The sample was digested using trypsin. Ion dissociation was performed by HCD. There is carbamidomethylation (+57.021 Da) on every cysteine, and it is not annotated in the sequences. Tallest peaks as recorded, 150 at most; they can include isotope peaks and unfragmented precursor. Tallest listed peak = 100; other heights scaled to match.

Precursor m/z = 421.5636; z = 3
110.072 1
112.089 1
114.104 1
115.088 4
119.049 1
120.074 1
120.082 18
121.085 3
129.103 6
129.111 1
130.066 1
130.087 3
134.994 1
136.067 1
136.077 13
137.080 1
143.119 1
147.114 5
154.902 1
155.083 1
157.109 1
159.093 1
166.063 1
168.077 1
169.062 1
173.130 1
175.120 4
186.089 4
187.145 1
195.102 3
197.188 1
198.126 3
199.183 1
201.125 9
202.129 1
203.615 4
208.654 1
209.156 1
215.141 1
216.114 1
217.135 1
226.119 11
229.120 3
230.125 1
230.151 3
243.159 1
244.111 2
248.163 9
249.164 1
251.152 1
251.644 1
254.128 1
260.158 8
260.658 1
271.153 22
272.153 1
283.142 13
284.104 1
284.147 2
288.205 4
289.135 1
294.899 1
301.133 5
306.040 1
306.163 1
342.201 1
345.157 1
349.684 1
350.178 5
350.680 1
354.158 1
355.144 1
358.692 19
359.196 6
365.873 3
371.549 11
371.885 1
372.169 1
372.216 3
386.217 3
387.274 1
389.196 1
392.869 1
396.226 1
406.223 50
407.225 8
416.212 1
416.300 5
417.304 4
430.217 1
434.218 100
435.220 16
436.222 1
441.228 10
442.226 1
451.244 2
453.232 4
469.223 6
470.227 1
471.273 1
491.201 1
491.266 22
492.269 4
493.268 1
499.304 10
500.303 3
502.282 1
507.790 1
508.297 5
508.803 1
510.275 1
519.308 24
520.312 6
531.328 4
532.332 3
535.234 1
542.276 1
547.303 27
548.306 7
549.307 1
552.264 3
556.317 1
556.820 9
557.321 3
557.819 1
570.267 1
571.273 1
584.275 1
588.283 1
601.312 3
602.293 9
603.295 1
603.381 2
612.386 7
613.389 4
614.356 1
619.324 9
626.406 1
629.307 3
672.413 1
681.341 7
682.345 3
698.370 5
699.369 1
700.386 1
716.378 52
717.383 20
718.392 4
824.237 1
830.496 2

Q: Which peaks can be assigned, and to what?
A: immonium R-NH3 at 112.09; y1-H2O at 129.10; y1-NH3 at 130.09; immonium Y at 136.08; immonium Y M+1 at 137.08; y1 at 147.11; immonium W at 159.09; int QG at 186.09; int PQ-CO at 198.13; int GW-CO at 216.11; int PQ at 226.12; y2-H2O at 230.15; a2 at 243.16; int GW at 244.11; y2 at 248.16; y2 M+1 at 249.16; b2-NH3 at 254.13; b2 at 271.15; int PQG at 283.14; int PQG M+1 at 284.15; int GWT at 345.16; y6-H2O^2+ at 349.68; y6-NH3^2+ at 350.18; y6-NH3^2+ M+1 at 350.68; y6^2+ at 358.69; y6^2+ M+1 at 359.20; int QGW at 372.17; int IPQG at 396.23; a3 at 406.22; a3 M+1 at 407.23; b3-H2O at 416.21; b3 at 434.22; b3 M+1 at 435.22; b3 M+2 at 436.22; int PQGW at 469.22; int PQGW M+1 at 470.23; y4 at 491.27; y4 M+1 at 492.27; y4 M+2 at 493.27; a4 at 519.31; a4 M+1 at 520.31; b4 at 547.30; b4 M+1 at 548.31; b4 M+2 at 549.31; y5-H2O at 601.31; y5-NH3 at 602.29; y5-NH3 M+1 at 603.30; y5 at 619.32; y6-H2O at 698.37; y6-H2O M+1 at 699.37; y6 at 716.38; y6 M+1 at 717.38; y6 M+2 at 718.39

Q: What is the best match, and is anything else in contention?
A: RNYIPQGWTK
Confidence: 99%
Other contenders: n/a

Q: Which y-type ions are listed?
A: y1, y2, y4, y5 and y6.

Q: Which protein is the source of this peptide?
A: Cytoplasmic dynein 2 heavy chain 1 (DYNC2H1, Q8NCM8), residues 3878 to 3887.